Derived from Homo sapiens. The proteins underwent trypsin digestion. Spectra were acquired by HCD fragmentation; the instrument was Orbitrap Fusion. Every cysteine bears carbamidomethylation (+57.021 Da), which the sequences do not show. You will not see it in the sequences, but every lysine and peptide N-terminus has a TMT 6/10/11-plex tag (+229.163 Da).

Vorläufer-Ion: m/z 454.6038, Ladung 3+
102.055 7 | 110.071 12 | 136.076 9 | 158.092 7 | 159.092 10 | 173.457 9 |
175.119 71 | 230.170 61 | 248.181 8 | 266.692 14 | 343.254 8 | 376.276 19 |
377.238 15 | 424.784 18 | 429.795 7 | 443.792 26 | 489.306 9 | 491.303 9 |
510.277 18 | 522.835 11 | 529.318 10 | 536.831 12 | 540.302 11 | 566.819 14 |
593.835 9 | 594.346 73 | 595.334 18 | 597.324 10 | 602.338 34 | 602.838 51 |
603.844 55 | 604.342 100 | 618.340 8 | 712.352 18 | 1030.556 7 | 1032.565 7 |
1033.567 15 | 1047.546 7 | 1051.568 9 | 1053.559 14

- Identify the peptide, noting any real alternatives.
  1. IGEKWDR (secure)

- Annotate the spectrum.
  m/z 594.346: b6^2+
m/z 175.119: y1
m/z 230.170: tag ion
m/z 443.792: b4^2+
m/z 510.277: y6^2+
m/z 536.831: b5^2+
m/z 159.092: imm. W
m/z 529.318: b3
m/z 343.254: b1
m/z 158.092: y1-NH3
m/z 102.055: imm. E

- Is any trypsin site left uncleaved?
  Yes, 1: after K4.

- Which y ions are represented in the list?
  y1 and y6.

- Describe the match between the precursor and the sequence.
  The m/z calculates to 454.6029, so the error is +2.0 ppm.